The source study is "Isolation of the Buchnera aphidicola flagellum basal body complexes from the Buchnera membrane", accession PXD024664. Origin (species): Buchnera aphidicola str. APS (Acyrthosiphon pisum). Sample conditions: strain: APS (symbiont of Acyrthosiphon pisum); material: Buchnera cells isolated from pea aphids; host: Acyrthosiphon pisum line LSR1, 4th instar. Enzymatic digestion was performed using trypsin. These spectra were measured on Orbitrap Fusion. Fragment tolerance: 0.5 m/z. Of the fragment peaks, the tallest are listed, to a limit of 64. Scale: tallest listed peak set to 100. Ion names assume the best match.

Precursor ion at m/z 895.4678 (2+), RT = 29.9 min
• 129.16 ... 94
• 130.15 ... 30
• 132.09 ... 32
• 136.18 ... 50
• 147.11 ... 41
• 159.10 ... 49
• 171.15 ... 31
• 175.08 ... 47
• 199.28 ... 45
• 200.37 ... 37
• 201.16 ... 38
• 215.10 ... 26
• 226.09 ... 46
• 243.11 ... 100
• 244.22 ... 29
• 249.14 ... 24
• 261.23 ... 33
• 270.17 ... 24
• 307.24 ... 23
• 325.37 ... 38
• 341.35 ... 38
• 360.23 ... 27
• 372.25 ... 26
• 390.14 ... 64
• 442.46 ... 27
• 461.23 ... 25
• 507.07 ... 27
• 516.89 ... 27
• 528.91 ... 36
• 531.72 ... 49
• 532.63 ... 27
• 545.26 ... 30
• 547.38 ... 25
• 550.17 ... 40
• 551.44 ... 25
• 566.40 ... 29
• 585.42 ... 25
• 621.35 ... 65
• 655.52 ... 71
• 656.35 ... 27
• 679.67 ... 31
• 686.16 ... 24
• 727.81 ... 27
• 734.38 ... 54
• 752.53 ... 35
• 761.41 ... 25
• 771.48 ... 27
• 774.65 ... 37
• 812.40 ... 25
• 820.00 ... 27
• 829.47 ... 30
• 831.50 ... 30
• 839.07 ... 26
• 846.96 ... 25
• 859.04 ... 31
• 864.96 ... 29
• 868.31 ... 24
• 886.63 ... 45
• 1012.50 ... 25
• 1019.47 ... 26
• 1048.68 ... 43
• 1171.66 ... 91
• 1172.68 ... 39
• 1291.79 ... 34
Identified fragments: 147.11: y1; 261.23: y2; 550.17: y4; 621.35: y5; 734.38: y6; 1171.66: y10; 774.65: y13^2+; 243.11: b2; 829.47: b7; 585.42: b10^2+; 129.16: y1-H2O; 226.09: b2-NH3; 812.40: b7-NH3; 215.10: a2; 372.25: b3-H2O or y3-H2O; 390.14: b3 or y3; 528.91: b9^2+ or y9-H2O^2+; 886.63: p-H2O^2+; 1172.68: y10 13C
Matches: {"NQFTKPLNIIAC[Carbamidomethyl]ENK": 0.99}
Mods: carbamidomethylation on C12 | Molecular formula: C78H128N22O24S | Precursor error: +1.0 ppm | Intensity explained: 39% | From protein: Mannitol-1-phosphate 5-dehydrogenase (mtlD, P57634)